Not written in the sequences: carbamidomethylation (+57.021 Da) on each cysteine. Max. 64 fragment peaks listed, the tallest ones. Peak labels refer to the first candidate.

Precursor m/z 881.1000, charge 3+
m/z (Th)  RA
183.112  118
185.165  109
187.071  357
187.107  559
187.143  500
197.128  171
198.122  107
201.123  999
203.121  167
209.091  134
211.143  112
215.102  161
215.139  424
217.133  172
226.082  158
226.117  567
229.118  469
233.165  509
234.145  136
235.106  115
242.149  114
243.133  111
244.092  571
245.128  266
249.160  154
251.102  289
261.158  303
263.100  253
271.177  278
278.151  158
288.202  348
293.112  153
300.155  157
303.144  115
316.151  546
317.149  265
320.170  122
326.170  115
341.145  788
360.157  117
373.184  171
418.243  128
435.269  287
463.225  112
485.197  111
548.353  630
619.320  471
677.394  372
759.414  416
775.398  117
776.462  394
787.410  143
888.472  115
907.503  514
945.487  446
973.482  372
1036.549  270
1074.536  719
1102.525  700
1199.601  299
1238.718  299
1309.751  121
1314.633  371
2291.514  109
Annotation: 288.202 [y2+ +LR]; 435.269 [y3+ +F]; 548.353 [y4+ +L]; 677.394 [y5+ +E]; 776.462 [y6+ +V]; 907.503 [y7+ +M]; 1036.549 [y8+ +E]; 1314.633 [y10+ +DY]; 187.071 [b2+ +GE]; 300.155 [b3+ +L]; 619.320 [b5+ +YR]; 787.410 [b7+ +PA]; 973.482 [b8+ +W]; 1102.525 [b9+ +E]; 271.177 [y2-NH3+]; 418.243 [y3-NH3+]; 759.414 [a7+]; 945.487 [a8+]; 1074.536 [a9+]; 341.145 [internal PQD]; 360.157 [internal EMV]
Rank 1: GELYRPAWEPQDYEMVELFLR [very likely, 90%]
Modified residues: none | Theoretical neutral mass: 2640.2683 Da | Precursor mass error: +3.7 ppm | Intensity explained: 44% | Cleavages seen: 14 of 20 | Taxon: Homo sapiens | Measured neutral mass: 2640.278 Da | Residues whose order the peaks leave open: G1-E2, Y4-R5, P6-A7, P10-Q11, D12-Y13, L20-R21

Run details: The sample is from Homo sapiens. The protein sample was treated with trypsin for digestion. Fragmentation method: HCD.